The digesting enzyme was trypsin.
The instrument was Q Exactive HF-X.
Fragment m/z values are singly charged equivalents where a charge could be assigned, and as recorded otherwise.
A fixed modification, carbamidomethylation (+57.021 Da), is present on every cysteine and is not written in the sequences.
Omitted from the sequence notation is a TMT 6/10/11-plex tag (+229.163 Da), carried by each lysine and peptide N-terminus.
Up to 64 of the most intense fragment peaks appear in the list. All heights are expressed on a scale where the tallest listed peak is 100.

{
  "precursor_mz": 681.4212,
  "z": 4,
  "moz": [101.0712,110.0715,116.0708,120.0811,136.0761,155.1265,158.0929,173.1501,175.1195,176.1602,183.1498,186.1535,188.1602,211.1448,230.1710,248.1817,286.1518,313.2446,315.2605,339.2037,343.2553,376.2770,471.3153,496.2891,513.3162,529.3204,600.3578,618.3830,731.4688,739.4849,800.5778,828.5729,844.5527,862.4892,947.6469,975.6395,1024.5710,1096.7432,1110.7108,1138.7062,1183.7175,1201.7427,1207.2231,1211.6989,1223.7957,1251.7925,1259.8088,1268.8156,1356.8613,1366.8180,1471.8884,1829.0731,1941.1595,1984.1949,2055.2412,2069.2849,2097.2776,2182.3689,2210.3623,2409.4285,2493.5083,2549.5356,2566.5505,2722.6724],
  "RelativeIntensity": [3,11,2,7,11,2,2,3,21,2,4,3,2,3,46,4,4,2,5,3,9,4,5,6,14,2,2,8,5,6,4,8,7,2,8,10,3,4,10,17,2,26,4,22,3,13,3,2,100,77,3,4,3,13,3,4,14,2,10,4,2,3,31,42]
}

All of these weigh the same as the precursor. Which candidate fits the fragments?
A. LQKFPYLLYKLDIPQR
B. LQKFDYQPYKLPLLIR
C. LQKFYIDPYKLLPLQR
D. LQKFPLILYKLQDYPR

C
Series b and y, matched ions: 9 for A, 5 for B, 17 for C and 5 for D.

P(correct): 99%
What each peak is:
101.0712,imm Q
120.0811,imm F
136.0761,imm Y
158.0929,y1-NH3
175.1195,y1
183.1498,internal LP-CO
211.1448,internal LP
230.1710,intact tag
286.1518,y2-NH3
315.2605,a1
339.2037,internal PLQ
343.2553,b1
471.3153,b2
496.2891,y4-NH3
513.3162,y4
618.3830,internal PYK
731.4688,internal PYKL
739.4849,y6
800.5778,a3
828.5729,b3
844.5527,internal PYKLL
947.6469,a4
975.6395,b4
1096.7432,y7
1110.7108,a5
1138.7062,b5
1201.7427,b14-H2O^2
1223.7957,a6
1251.7925,b6
1259.8088,y8
1356.8613,y9
1366.8180,b7
1471.8884,y10
1984.1949,b10
2069.2849,a11
2097.2776,b11
2182.3689,a12
2210.3623,b12
2722.6724,precursor